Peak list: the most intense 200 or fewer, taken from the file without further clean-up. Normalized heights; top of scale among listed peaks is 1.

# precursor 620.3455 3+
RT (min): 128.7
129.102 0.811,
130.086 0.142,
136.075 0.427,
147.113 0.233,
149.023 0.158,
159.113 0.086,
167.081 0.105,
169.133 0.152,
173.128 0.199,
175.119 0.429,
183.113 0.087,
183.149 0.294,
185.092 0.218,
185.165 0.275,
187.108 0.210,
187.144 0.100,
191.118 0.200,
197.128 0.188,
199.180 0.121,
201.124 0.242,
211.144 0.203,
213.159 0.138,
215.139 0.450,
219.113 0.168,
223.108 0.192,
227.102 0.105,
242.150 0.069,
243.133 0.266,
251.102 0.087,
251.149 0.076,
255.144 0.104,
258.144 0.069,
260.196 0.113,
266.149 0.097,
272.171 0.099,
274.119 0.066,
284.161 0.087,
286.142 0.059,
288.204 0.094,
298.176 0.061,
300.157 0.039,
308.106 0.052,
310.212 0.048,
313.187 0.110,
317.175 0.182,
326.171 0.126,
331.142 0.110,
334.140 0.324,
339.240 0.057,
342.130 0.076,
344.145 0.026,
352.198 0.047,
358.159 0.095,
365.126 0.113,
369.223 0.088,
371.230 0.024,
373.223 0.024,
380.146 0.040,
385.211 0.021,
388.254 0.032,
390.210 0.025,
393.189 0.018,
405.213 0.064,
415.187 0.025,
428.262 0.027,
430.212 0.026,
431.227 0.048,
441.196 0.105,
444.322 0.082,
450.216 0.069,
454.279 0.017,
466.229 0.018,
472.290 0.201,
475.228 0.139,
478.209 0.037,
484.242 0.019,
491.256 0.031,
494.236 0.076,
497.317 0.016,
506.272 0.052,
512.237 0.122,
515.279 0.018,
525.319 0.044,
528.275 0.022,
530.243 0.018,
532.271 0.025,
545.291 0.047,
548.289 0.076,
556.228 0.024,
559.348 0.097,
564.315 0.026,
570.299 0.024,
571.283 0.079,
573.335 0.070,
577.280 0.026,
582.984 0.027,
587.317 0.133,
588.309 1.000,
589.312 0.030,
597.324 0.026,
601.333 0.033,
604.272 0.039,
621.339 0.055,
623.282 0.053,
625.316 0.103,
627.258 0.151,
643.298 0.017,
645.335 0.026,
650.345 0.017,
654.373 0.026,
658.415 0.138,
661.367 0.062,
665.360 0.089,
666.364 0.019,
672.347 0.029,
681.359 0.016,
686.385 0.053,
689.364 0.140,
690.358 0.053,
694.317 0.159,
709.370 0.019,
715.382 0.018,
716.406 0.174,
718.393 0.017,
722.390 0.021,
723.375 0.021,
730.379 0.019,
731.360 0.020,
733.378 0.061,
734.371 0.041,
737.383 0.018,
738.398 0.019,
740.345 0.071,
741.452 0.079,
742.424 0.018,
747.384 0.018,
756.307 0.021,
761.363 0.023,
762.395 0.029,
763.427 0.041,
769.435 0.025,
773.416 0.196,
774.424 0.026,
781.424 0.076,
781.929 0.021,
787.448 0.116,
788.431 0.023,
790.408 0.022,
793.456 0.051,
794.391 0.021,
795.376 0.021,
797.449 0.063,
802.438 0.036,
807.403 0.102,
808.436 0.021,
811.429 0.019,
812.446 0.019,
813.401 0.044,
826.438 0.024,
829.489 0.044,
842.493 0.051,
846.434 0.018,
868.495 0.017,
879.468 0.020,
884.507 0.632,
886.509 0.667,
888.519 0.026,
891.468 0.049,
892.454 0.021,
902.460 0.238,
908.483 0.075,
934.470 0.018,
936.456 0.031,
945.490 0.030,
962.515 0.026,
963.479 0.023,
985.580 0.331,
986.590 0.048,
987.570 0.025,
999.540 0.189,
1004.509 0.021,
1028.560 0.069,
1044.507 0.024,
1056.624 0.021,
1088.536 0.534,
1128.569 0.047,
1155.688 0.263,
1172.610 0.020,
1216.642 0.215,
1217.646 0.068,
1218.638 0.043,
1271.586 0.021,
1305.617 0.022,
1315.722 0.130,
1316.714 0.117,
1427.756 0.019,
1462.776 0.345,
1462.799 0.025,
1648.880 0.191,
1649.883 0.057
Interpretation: IPSVFC[Carbamidomethyl]GLVGLKPTTNR - confident, 99%
Monoisotopic mass: 1858.0135 Da; Mass error: +0.6 ppm; Explained intensity: 27%; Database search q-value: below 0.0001; Protein match: Putative fatty-acid amide hydrolase (A0A3Q0KS85); Location: 264-280; Observed mass: 1858.015 Da
Explained peaks:
175.119: y1
390.210: y3
491.256: y4
588.309: y5
716.406: y6
829.489: y7
886.509: y8
985.580: y9
1155.688: y11
1315.722: y12
1462.776: y13
781.424: y14 2+
1648.880: y15
211.144: b2
298.176: b3
761.363: b7
570.299: y5-H2O
571.283: y5-NH3
286.142: y5-NH3 2+
868.495: y8-H2O
723.375: y13-NH3 2+
183.149: a2
266.149: int(PSV-H2O)
284.161: int(PSV)
300.157: int(PTT)
331.142: int(C[Carbamidomethyl]GL)
339.240: int(LKP)
365.126: int(FC[Carbamidomethyl]G)
430.212: int(C[Carbamidomethyl]GLV)
431.227: int(PSVF)
478.209: int(FC[Carbamidomethyl]GL)
589.312: y5 isotope
781.929: y14 2+ isotope
986.590: y9 isotope
1316.714: y12 isotope
1649.883: y15 isotope

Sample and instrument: This sample is of Schistosoma mansoni origin. Experimental condition: material: male posterior third (back end); time: adult, 45 days after mouse infection; sex: male. The sample was digested using trypsin.